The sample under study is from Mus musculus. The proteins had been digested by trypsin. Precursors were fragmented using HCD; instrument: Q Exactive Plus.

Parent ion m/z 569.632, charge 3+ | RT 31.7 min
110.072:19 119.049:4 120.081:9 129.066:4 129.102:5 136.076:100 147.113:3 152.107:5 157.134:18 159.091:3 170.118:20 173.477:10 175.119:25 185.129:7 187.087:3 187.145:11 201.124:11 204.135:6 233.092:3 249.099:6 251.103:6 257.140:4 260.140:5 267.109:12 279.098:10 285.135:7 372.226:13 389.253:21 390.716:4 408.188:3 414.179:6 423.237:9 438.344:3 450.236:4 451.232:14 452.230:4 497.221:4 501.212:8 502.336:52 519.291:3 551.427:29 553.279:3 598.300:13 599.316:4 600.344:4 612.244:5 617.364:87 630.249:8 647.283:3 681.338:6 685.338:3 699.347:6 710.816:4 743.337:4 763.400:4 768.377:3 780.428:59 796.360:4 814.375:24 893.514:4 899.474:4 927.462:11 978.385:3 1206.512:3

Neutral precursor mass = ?
1705.874 Da, the result of (m/z minus 1.00728) times 3.

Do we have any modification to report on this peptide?
Yes, the peptide is modified: hydroxyisobutyrylation on K12.

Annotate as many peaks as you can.
  175.12 y1 +R
  389.25 y2 +K[hydroxyisobutyryl]
  502.34 y3 +I
  617.36 y4 +D
  780.43 y5 +Y
  390.72 y5²⁺
  893.51 y6 +L
  185.13 b2 +AL
  451.23 b4 +EH
  598.30 b5 +F
  699.35 b6 +T
  814.38 b7 +D
  927.46 b8 +L
  372.23 y2-NH3
  763.40 y5-NH3
  681.34 b6-H2O
  796.36 b7-H2O
  157.13 a2
  423.24 a4
  249.10 internal-EH-H2O
  251.10 internal-YD-CO
  257.14 internal-HF-CO
  267.11 internal-EH
  279.10 internal-YD
  285.14 internal-HF
  414.18 internal-EHF
  501.21 internal-HFTD
  110.07 imm. H
  120.08 imm. F
  136.08 imm. Y

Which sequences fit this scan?
ALEHFTDLYDIK[hydroxyisobutyryl]R
ID confidence: 90%
Other possibilities: nothing close